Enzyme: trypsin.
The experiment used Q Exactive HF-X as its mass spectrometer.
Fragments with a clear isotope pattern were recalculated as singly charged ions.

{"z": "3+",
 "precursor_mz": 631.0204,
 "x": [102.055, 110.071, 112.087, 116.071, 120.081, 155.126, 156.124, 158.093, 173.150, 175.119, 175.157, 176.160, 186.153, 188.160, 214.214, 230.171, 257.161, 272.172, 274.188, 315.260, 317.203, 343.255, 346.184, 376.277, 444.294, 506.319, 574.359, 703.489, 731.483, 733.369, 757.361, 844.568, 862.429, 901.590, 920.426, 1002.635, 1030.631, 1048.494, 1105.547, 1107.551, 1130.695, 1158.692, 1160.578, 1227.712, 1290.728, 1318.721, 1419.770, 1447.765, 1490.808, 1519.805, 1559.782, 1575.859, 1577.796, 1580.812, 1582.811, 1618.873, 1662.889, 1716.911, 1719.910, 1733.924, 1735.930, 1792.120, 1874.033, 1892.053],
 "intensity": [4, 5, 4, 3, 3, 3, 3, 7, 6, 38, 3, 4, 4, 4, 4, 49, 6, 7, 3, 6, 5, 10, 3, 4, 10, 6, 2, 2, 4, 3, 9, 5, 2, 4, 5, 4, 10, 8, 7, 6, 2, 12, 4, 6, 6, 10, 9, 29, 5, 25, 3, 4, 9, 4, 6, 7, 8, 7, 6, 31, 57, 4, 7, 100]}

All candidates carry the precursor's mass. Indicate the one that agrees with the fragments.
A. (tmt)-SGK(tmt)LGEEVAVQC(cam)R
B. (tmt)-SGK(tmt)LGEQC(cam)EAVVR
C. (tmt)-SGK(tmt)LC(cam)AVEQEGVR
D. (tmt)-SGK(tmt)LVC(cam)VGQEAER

B - (tmt)-SGK(tmt)LGEQC(cam)EAVVR. Per candidate, the matched b and y ions number 8 for A, 13 for B, 7 for C and 6 for D.

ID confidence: 99%
Explained peaks:
102.055  immonium E
112.087  immonium R-NH3
158.093  y1-NH3
175.119  y1
230.171  tag ion
257.161  y2-NH3
274.188  y2
317.203  b1
444.294  y4
703.489  a3
731.483  b3
733.369  y6
844.568  b4
901.590  b5
1002.635  a6
1030.631  b6
1130.695  a7
1158.692  b7
1160.578  y10
1290.728  a8
1318.721  b8
1419.770  a9
1447.765  b9